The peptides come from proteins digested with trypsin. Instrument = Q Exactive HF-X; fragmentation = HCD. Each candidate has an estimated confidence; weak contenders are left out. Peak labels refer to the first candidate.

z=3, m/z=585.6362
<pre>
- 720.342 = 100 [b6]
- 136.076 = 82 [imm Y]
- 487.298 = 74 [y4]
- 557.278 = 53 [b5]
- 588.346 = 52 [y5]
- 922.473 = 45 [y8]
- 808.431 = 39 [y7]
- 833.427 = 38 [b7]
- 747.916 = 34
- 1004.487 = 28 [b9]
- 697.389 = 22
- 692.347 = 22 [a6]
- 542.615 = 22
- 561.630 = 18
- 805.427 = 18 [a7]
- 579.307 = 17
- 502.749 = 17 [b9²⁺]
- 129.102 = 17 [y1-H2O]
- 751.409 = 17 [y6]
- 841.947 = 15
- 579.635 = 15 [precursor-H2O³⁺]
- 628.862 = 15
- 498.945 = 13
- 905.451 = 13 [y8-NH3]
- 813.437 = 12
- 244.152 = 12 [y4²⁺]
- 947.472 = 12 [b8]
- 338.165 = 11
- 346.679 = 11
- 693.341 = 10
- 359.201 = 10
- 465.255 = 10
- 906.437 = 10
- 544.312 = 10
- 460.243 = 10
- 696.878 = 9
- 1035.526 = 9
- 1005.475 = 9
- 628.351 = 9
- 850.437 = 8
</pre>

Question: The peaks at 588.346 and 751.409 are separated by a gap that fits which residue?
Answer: The distance between the peaks is 163.063, which fits the residue mass of tyrosine (Y), 163.063.

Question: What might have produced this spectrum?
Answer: RQTNGYLNGYTPSRK [99%]